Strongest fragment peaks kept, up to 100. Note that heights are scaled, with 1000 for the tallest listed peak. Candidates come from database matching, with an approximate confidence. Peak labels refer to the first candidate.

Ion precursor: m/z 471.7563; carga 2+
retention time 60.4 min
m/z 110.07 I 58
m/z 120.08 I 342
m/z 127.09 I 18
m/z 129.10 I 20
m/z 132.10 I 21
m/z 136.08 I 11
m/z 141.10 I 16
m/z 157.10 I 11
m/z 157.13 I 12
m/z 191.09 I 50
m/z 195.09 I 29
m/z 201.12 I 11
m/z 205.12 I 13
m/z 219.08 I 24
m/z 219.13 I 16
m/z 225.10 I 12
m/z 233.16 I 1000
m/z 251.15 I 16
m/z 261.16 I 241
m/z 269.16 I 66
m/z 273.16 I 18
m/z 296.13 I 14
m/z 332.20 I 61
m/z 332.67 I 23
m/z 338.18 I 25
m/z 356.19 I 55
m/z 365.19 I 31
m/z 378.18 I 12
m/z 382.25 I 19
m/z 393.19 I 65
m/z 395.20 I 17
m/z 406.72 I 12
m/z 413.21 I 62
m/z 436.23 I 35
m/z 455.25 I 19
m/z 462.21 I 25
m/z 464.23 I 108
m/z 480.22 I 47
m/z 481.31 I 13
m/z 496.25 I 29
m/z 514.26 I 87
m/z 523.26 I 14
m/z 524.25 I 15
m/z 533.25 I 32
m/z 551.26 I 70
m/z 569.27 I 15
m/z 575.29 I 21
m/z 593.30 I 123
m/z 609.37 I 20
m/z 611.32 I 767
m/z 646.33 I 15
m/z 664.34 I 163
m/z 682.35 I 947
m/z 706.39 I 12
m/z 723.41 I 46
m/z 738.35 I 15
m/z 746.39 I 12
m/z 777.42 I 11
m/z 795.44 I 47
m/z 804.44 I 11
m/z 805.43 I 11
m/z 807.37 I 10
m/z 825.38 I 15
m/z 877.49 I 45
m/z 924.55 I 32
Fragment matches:
132.10	y1
219.13	y2
356.19	y3
413.21	y4
514.26	y5
611.32	y6
682.35	y7
795.44	y8
261.16	b2
332.20	b3
201.12	y2-H2O
338.18	y3-H2O
395.20	y4-H2O
496.25	y5-H2O
593.30	y6-H2O
664.34	y7-H2O
332.67	y7-H2O++
777.42	y8-H2O
233.16	a2
195.09	internal GH
225.10	internal HS
296.13	internal TGH
393.19	internal PTGH
480.22	internal PTGHS
110.07	imm. H
120.08	imm. F
Proposed peptide: FIAPTGHSL (0.99)
Monoisotopic mass: 941.4971 Da
Explained intensity: 82%
Bond coverage: 8 of 8
Measured neutral mass: 941.498 Da
Order not fixed by the main ion series: none

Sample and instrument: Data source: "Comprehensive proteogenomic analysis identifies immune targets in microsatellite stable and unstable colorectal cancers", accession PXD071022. The specimen is from Homo sapiens. Protease treatment was omitted before the peptides were measured. Instrument: Orbitrap Ascend.